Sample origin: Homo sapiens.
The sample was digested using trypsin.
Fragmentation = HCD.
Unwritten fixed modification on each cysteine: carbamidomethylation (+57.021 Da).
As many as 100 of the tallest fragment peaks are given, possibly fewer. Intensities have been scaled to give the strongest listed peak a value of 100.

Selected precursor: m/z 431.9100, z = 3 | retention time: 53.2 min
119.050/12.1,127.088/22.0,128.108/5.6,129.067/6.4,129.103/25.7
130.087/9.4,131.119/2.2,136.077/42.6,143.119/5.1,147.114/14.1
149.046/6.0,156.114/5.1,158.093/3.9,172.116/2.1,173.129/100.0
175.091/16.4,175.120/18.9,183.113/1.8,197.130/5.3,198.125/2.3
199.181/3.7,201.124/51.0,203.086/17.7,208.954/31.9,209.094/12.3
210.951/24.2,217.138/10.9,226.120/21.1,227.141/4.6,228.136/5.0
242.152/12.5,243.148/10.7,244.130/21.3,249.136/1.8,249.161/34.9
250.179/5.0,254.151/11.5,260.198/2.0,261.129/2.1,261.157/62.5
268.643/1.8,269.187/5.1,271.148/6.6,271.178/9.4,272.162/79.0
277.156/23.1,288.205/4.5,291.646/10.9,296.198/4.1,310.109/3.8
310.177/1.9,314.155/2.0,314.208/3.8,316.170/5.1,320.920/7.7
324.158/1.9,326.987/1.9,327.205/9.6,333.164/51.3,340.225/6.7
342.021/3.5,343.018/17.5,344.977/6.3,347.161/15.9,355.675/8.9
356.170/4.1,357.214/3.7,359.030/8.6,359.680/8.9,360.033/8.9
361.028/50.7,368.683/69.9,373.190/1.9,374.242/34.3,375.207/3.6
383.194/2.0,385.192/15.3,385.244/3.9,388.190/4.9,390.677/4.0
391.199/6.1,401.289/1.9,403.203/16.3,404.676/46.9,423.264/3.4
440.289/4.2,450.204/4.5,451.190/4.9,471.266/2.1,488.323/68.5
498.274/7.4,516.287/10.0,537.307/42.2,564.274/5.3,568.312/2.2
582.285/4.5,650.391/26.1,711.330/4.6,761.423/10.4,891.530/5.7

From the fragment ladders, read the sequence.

The precursor appears at m/z 431.9100 with charge 3+; its neutral mass is 1292.708 Da.

y ladder, starting at 19.018 for water plus a proton, read from the C-terminus:
y1 147.114: +128.096 = K
y2 261.157: +114.043 = N
y3 374.242: +113.085 = L/I
y4 537.307: +163.065 = Y
y5 650.391: +113.084 = L/I
y7 891.530: +241.139 = possibly L/I + Q
Difference between MH+ and the last y ion: 402.19 = an unread stretch

b ions: N-terminus first, starting mass one proton (1.007):
b2 201.124: +200.117 = possibly L/I + S, or T + V
b3 272.162: +71.038 = A
b4 403.203: +131.041 = M
b5 516.287: +113.084 = L/I

Given the precursor mass, the b ion at 516.287 and the y ion at 650.391 break bonds that are 128.04 apart: Q

So far the sequence reads [200.117 Da]AMLQLYLNK, with masses in place of the unread parts. Any L could be I.

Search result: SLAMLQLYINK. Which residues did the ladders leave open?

SL weighs 200.116, for the gap of 200.117.
Calculated mass 1292.716 Da; observed 1292.708 Da.

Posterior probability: 0.90
Interpreted peaks: 129.103 [y1-H2O]; 130.087 [y1-NH3]; 136.077 [imm(Y)]; 147.114 [y1]; 173.129 [a2]; 183.113 [b2-H2O]; 201.124 [b2]; 243.148 [y2-H2O]; 244.130 [y2-NH3]; 254.151 [b3-H2O]; 261.157 [y2]; 272.162 [b3]; 316.170 [int. LAM]; 357.214 [y3-NH3]; 373.190 [int. MLQ]; 374.242 [y3]; 375.207 [a4]; 385.192 [b4-H2O]; 391.199 [int. YIN]; 403.203 [b4]; 498.274 [b5-H2O]; 516.287 [b5]; 537.307 [y4]; 650.391 [y5]; 761.423 [y6-NH3]; 891.530 [y7]